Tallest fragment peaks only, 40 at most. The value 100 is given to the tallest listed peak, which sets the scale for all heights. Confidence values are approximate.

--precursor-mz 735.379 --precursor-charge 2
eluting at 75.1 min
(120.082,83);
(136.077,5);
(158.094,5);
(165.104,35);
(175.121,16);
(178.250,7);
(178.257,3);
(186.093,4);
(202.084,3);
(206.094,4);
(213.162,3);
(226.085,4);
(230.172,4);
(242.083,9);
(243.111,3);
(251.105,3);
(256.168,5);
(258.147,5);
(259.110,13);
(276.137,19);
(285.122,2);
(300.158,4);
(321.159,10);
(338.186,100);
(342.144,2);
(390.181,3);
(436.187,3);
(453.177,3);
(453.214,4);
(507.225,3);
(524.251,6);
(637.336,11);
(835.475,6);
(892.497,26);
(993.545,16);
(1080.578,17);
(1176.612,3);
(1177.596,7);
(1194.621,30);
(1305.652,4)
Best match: FQNSTGVVLADYR (confidence 99%)
Chemical formula: C65H100N18O21; Calculated mass: 1468.7310 Da; Intensity explained: 84%; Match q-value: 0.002; From protein: Large ribosomal subunit protein uL10 (rplJ, B8G1V2); Protein positions: 18-30; Neutral mass: 1468.743 Da; Residues the ladder does not order: F1-Q2
Fragment matches: 120.082 is imm(F), 136.077 is imm(Y), 158.094 is y_1-NH3, 175.121 is y_1, 202.084 is NS internal, 213.162 is VL internal, 243.111 is QN internal, 256.168 is GVV internal, 258.147 is TGV internal, 259.110 is b_2-NH3, 276.137 is b_2, 300.158 is LAD internal, 321.159 is y_2-NH3, 338.186 is y_2, 390.181 is b_3, 436.187 is y_3-NH3, 453.214 is y_3, 507.225 is y_4-NH3, 524.251 is y_4, 637.336 is y_5, 835.475 is y_7, 892.497 is y_8, 993.545 is y_9, 1080.578 is y_10, 1176.612 is y_11-H2O, 1177.596 is y_11-NH3, 1194.621 is y_11, 1305.652 is y_12-NH3

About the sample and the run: Sample: Desulfitobacterium hafniense DCB-2. The peptides result from digestion with trypsin. Spectra were acquired by HCD fragmentation; the instrument was Orbitrap Fusion Lumos.